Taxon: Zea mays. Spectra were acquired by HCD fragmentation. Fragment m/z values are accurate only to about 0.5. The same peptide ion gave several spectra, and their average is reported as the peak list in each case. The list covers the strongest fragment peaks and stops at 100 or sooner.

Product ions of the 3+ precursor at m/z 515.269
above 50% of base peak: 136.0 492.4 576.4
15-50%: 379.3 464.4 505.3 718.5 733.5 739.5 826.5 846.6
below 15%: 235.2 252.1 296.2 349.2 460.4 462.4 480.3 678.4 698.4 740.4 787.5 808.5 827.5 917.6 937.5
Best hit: LHIGAPESYANMLK [90%]
Calculated monoisotopic mass: 1542.7864 Da
Bonds covered: 5 of 13
Order taken from the database: L1-A5, P6-E7, N11-K14
Annotation: 136.0 -> immonium Y; 464.4 -> a5; 492.4 -> b5; 505.3 -> y4; 576.4 -> y5; 718.5 -> b7; 739.5 -> y6; 740.4 -> y6 M+1; 787.5 -> b8-18; 808.5 -> y7-18; 826.5 -> y7; 827.5 -> y7 M+1; 937.5 -> y8-18